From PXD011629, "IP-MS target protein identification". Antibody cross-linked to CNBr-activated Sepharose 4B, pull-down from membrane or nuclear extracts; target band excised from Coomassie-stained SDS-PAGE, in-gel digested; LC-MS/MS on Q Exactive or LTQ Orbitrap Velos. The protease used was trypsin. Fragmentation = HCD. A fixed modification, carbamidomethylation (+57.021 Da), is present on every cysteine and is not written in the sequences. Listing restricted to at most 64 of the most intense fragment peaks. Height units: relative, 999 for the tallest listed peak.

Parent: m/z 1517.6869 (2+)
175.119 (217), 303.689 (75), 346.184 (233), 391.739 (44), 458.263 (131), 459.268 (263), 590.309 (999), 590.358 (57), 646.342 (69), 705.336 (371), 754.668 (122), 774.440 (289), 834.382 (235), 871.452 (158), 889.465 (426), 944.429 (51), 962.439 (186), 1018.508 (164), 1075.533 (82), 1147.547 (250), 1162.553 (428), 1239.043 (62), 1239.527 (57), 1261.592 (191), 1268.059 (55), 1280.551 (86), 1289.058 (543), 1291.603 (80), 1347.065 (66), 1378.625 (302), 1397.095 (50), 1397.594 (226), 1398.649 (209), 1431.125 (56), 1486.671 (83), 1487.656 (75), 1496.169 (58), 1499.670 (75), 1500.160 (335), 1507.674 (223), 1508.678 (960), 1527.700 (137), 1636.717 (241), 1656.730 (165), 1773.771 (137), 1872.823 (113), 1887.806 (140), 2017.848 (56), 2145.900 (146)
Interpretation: KLTDTSKDEENHEESESLQEDMLGNR [99%]
Formula: C121H196N36O53S; Calculated mass: 3033.3469 Da; Error: +4.1 ppm; Bond coverage: 21 of 25; Protein: Cell division cycle and apoptosis regulator protein 1 (CCAR1, Q8IX12); Residues: 978-1003; Stretches of unproven order: K1-L2, T3-D4, T5-S6, G24-N25
Interpreted peaks: 590.309 y5 | 1508.678 prec-H2O^2 | 1289.058 y22^2 | 1162.553 y10 | 889.465 b8 | 705.336 y6 | 1378.625 y12 | 774.440 b7 | 459.268 y4 | 1147.547 b10 | 1636.717 y14 | 834.382 y7 | 346.184 y3 | 1507.674 y13 | 175.119 y1 | 1398.649 b12 | 1261.592 b11 | 962.439 y8 | 1656.730 b14 | 1018.508 b9 | 871.452 b8-H2O | 2145.900 y18 | 1887.806 y16 | 1527.700 b13 | 1773.771 y15 | 458.263 b4 | 1872.823 b16 | 1280.551 y22-NH3^2 | 1075.533 y9 | 1291.603 y11 | 646.342 b6 | 1397.095 y24^2